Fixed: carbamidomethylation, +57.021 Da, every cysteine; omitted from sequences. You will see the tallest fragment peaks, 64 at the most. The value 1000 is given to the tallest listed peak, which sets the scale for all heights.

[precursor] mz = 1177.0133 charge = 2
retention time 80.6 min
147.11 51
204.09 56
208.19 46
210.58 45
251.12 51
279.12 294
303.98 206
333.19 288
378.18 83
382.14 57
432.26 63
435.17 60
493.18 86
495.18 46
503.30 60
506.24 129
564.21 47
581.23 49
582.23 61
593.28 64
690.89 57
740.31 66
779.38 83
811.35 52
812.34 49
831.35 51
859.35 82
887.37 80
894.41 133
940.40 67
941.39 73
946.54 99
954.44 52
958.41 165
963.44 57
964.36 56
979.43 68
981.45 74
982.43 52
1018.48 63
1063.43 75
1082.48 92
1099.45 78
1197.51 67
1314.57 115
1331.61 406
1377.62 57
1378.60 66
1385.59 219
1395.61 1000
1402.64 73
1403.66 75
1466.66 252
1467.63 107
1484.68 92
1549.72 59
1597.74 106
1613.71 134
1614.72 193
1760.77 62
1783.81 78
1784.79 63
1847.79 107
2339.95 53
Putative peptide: FMVQSM[Oxidation]FAPTDTSDM[Oxidation]EAVWK - 99%
Precursor mass error: +0.3 ppm
Bonds covered: 16 of 19
Stretches of unproven order: F1-M2, P9-T10, M15-E16
Marked peaks:
y1 147.11
y2 333.19
y3 432.26
y4 503.30
y6 779.38
y7 894.41
y8 981.45
y9 1082.48
y10 1197.51
y12 1395.61
y13 1466.66
y14 1613.71
y15 1760.77
y16 1847.79
b2 279.12
b3 378.18
b4 506.24
b5 593.28
b6 740.31
b7 887.37
b8 958.41
y8-H2O 963.44
y12-CH4SO 1331.61
y12-H2O 1377.62
y12-NH3 1378.60
y14-CH4SO 1549.72
y17-H2O++ 979.43
b8-H2O 940.40
b8-NH3 941.39
a2 251.12
y14 M+1 1614.72

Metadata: Sample source (organism): Bos taurus. Conditions of this sample: material: testes parenchyma. Cleaved with trypsin. Spectra were acquired by HCD fragmentation; the instrument was Q Exactive.